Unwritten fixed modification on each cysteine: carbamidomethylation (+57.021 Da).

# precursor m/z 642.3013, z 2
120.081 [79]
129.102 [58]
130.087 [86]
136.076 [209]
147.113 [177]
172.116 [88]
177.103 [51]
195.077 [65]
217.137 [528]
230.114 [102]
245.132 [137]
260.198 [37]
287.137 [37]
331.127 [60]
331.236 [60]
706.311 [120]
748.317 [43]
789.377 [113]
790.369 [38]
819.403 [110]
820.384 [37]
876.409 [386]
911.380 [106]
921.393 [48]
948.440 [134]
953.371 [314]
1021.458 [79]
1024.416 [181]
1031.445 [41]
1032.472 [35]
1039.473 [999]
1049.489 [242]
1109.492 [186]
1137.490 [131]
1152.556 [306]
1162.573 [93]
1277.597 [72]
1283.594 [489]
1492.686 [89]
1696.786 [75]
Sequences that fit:
* MLYSSSFDALK with a sodium ion in place of a proton (+21.982 Da); the site is not settled, 90%
Assigned peaks:
120.081 [79] "imm. F"
129.102 [58] "y1-18"
130.087 [86] "y1-17"
136.076 [209] "imm. Y"
147.113 [177] "y1"
172.116 [88] "?"
177.103 [51] "?"
195.077 [65] "?"
217.137 [528] "a2"
230.114 [102] "?"
245.132 [137] "b2"
260.198 [37] "y2"
287.137 [37] "?"
331.127 [60] "?"
331.236 [60] "y3"
706.311 [120] "?"
748.317 [43] "?"
789.377 [113] "y7"
790.369 [38] "?"
819.403 [110] "?"
820.384 [37] "?"
876.409 [386] "y8"
911.380 [106] "?"
921.393 [48] "?"
948.440 [134] "?"
953.371 [314] "b8"
1021.458 [79] "y9-18"
1024.416 [181] "b9"
1031.445 [41] "?"
1032.472 [35] "?"
1039.473 [999] "y9"
1049.489 [242] "?"
1109.492 [186] "a10"
1137.490 [131] "b10"
1152.556 [306] "y10"
1162.573 [93] "?"
1277.597 [72] "?"
1283.594 [489] "precursor"
1492.686 [89] "?"
1696.786 [75] "?"

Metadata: Species listed for the study: Spodoptera frugiperda and Trichoplusia ni. Experimental condition: strain: High Five; material: cells; extract: tryptic peptides, high pH reversed-phase prefractionated; method: MaxQuant Andromeda peak list, HCD FTMS. The protease used was trypsin. Peaks come from MaxQuant's processed lists, in which most multiply charged fragments are given as 1+.